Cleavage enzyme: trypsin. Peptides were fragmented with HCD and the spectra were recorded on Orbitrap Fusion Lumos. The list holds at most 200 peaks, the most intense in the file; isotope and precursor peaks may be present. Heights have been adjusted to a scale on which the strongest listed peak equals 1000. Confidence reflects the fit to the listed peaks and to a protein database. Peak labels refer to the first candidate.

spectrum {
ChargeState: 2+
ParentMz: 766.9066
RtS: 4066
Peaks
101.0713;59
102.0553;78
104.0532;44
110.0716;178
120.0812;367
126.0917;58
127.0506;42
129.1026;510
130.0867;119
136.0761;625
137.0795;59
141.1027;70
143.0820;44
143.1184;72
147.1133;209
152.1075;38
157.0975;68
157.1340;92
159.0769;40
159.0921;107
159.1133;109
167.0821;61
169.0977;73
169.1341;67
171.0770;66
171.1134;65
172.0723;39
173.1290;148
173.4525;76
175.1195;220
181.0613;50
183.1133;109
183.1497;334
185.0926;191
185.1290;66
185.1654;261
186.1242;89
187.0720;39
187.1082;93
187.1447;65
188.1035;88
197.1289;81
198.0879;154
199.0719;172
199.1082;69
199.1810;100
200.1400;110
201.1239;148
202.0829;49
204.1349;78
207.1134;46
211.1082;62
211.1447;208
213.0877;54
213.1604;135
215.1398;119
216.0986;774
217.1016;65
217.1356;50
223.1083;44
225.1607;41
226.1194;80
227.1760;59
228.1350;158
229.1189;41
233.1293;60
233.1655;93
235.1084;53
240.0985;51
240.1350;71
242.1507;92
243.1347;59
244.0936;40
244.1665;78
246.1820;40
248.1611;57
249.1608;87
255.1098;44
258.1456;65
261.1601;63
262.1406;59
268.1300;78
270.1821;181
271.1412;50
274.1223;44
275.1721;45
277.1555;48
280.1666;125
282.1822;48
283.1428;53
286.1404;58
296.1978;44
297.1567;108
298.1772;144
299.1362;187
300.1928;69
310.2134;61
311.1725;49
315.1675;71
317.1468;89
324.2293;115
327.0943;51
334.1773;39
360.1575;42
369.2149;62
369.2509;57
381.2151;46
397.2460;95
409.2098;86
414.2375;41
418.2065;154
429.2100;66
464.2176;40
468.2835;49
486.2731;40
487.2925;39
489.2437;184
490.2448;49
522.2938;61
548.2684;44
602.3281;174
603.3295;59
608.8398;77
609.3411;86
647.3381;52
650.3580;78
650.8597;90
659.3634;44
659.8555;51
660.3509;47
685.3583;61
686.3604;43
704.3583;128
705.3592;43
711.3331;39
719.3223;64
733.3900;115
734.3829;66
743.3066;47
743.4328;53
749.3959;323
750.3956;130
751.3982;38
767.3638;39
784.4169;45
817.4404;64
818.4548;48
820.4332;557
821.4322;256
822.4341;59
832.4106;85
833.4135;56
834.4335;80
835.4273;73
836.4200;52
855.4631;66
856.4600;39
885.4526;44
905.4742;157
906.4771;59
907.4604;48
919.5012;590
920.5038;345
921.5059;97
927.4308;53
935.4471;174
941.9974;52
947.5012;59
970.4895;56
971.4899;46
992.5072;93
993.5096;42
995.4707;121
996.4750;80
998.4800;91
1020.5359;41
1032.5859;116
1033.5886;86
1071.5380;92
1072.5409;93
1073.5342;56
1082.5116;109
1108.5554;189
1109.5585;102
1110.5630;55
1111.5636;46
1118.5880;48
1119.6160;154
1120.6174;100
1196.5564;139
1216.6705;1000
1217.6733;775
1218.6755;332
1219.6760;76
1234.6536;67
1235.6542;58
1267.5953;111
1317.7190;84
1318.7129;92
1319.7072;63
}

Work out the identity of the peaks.
175.1195 y1 +R, 418.2065 y4 +GGE, 489.2437 y5 +A, 602.3281 y6 +I, 749.3959 y7 +F, 820.4332 y8 +A, 919.5012 y9 +V, 1032.5859 y10 +I, 1119.6160 y11 +S, 1216.6705 y12 +P, 608.8398 y12++, 1317.7190 y13 +T, 659.3634 y13++, 216.0986 b2 +NT, 317.1468 b3 +T, 784.4169 b8, 650.3580 y13-H2O++, 198.0879 b2-H2O, 199.0719 b2-NH3, 299.1362 b3-H2O, 188.1035 a2, 242.1507 int. IAG, 244.0936 int. GGE, 268.1300 int. TPS-H2O, 280.1666 int. PSI-H2O, 286.1404 int. TPS, 298.1772 int. PSI, 397.2460 int. PSIV, 468.2835 int. PSIVA, 102.0553 E immonium, 120.0812 F immonium, 217.1016 b2 iso1, 490.2448 y5 iso1, 603.3295 y6 iso1, 609.3411 y12++ iso1, 650.8597 y13-H2O++ iso1, 750.3956 y7 iso1, 751.3982 y7 iso2, 821.4322 y8 iso1, 822.4341 y8 iso2, 920.5038 y9 iso1, 921.5059 y9 iso2, 1033.5886 y10 iso1, 1120.6174 y11 iso1, 1217.6733 y12 iso1, 1218.6755 y12 iso2, 1219.6760 y12 iso3, 1318.7129 y13 iso1, 1319.7072 y13 iso2

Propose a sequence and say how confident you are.
NTTPSIVAFIAGGER
Chance of being right: 0.99
Probable second peptide in the scan: SVLLTAEELKSPVILGVSEGAGK, charge 3, m/z 766.44; its peaks: 147.1133 y1, 187.1082 b2, 204.1349 y2, 275.1721 y3, 300.1928 b3, 548.2684 y6, 647.3381 y7, 704.3583 y8, 817.4404 y9